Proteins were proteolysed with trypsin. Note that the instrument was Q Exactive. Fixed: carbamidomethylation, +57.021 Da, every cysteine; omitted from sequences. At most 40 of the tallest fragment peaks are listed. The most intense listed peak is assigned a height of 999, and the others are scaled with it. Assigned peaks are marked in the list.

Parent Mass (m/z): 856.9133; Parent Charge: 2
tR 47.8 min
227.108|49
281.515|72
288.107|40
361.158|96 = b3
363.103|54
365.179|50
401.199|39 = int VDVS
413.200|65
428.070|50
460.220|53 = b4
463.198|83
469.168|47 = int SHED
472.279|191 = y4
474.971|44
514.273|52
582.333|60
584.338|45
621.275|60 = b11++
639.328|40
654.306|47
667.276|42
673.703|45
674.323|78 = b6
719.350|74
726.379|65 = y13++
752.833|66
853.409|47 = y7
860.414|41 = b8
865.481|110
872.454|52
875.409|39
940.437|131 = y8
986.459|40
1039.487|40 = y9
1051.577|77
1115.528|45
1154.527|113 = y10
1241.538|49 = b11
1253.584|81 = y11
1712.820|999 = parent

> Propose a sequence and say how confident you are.
TCVVVDVSHEDPEVK (99%)